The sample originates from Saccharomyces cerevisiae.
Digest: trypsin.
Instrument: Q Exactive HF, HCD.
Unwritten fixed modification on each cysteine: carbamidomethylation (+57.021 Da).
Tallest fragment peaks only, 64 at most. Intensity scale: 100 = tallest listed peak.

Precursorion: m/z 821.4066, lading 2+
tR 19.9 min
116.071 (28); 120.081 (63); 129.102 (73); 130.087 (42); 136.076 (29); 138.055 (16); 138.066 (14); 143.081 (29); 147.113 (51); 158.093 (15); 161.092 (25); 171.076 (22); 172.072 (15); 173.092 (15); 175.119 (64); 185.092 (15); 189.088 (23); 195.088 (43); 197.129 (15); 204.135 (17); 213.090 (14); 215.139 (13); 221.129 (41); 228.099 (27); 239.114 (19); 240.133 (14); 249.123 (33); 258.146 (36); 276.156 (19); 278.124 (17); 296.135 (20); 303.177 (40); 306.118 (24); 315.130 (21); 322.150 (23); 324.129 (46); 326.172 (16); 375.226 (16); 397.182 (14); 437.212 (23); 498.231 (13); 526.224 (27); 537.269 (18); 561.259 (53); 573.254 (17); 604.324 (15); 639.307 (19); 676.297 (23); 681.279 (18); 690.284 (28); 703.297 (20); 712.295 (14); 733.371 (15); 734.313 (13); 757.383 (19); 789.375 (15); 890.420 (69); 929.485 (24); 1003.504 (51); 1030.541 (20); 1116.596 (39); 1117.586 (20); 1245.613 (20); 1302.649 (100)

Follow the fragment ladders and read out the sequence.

The precursor sits at m/z 821.4066 with charge 2+, so the neutral mass is 1640.799 Da.

The y series is read from the C-terminus and starts from water plus a proton (19.018):
y1 175.119: +156.101 = R
y2 303.177: +128.058 = Q
y4 561.259: +258.082 = a gap consistent with E + E
y5 676.297: +115.038 = D
y6 789.375: +113.078 = L/I
y7 890.420: +101.045 = T
y8 1003.504: +113.084 = L/I
y9 1116.596: +113.092 = L/I
y11 1302.649: +186.053 = a gap, perhaps A + D, or E + G
Remainder from the last y ion to MH+: 339.16 = a stretch that the mass alone does not identify

b ladder as read from the N-terminus, with a proton (1.007) as the base:
b 397.182: +396.175 = a stretch that the mass alone does not identify
b 526.224: +129.042 = E
b 639.307: +113.083 = L/I

Across the two ladders, b 397.182 to the complement of y 1302.649: 57.02 = G

What the steps support is (339.16 Da)GELLTLD(258.082 Da)QR; they leave the rest open. I and L are not distinguished.

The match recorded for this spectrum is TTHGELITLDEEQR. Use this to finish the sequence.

- TTH: calculated 339.154, observed 339.16
- EE: calculated 258.085, observed 258.082
Whole peptide: calculated 1640.801 Da, measured 1640.799.

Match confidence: almost certain, 99%
Labelled peaks:
* 158.09 = y1-NH3
* 175.12 = y1
* 185.09 = b2-H2O
* 278.12 = internal THG-H2O
* 296.14 = internal THG
* 303.18 = y2
* 306.12 = internal HGE-H2O
* 322.15 = b3-H2O
* 324.13 = internal HGE
* 397.18 = b4
* 437.21 = internal HGEL
* 498.23 = a5
* 526.22 = b5
* 561.26 = y4
* 639.31 = b6
* 676.30 = y5
* 789.38 = y6
* 890.42 = y7
* 1003.50 = y8
* 1116.60 = y9
* 1245.61 = y10
* 1302.65 = y11